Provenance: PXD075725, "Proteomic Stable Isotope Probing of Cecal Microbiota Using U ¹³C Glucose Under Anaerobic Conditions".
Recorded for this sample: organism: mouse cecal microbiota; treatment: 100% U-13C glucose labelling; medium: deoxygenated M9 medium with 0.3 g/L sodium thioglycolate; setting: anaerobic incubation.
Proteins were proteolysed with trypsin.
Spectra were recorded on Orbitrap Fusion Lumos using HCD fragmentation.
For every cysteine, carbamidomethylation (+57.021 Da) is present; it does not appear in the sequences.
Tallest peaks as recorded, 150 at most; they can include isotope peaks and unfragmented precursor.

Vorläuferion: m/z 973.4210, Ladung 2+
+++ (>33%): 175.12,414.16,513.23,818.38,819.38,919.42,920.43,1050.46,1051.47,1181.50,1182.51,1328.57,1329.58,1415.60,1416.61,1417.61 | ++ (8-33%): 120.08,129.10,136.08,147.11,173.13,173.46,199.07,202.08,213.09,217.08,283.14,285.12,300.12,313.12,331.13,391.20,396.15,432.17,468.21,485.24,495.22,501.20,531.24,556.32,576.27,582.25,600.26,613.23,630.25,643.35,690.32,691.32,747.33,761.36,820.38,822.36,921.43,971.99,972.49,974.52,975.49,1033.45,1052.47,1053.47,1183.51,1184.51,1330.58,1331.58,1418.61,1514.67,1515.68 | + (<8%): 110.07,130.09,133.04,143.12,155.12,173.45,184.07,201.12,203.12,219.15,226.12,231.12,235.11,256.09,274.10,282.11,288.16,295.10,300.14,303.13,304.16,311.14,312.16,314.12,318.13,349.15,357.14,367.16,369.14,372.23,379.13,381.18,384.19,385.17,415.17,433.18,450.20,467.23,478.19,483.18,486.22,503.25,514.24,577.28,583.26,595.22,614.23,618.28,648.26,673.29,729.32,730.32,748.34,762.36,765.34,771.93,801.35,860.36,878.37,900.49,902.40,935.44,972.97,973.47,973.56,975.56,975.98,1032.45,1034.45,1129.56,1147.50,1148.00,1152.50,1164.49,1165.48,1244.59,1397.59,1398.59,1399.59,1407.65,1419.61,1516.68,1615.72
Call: GGSETVSFMMTGANGQSER
Probability: 0.99
PTMs: none
Formula: C77H124N24O31S2
Matched intensity: 75%
Bond coverage: 15 of 18
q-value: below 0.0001
Precursor neutral mass: 1944.827 Da
Assigned peaks: 120.08 [imm F], 173.13 [int TV-28], 175.12 [y1], 184.07 [b3-18], 199.07 [int SE-18], 201.12 [int TV], 202.08 [b3], 217.08 [int SE], 235.11 [int SF], 256.09 [int GSE-18], 274.10 [int GSE], 288.16 [int TVS], 300.12 [int SET-18], 303.13 [a4], 304.16 [y2], 313.12 [b4-18], 314.12 [b4-18 iso1], 318.13 [int SET], 331.13 [b4], 391.20 [y3], 414.16 [b5-18], 415.17 [b5-18 iso1], 432.17 [b5], 433.18 [b5 iso1], 503.25 [a6], 513.23 [b6-18], 514.24 [b6-18 iso1], 531.24 [b6], 576.27 [y5], 577.28 [y5 iso1], 582.25 [y11-18^2], 600.26 [b7-18], 618.28 [b7], 673.29 [y6-17], 690.32 [y6], 691.32 [y6 iso1], 747.33 [b8-18], 748.34 [b8-18 iso1], 761.36 [y7], 762.36 [y7 iso1], 765.34 [b8], 801.35 [y8-17], 818.38 [y8], 819.38 [y8 iso1], 820.38 [y8 iso2], 878.37 [b9-18], 902.40 [y9-17], 919.42 [y9], 920.43 [y9 iso1], 921.43 [y9 iso2], 1032.45 [y10-18], 1033.45 [y10-17], 1034.45 [y10-17 iso1], 1050.46 [y10], 1051.47 [y10 iso1], 1052.47 [y10 iso2], 1053.47 [y10 iso3], 1164.49 [y11-17], 1181.50 [y11], 1182.51 [y11 iso1], 1183.51 [y11 iso2], 1184.51 [y11 iso3], 1328.57 [y12], 1329.58 [y12 iso1], 1330.58 [y12 iso2], 1331.58 [y12 iso3], 1397.59 [y13-18], 1398.59 [y13-17], 1399.59 [y13-17 iso1], 1415.60 [y13], 1416.61 [y13 iso1], 1417.61 [y13 iso2], 1418.61 [y13 iso3], 1514.67 [y14], 1515.68 [y14 iso1], 1516.68 [y14 iso2], 1615.72 [y15]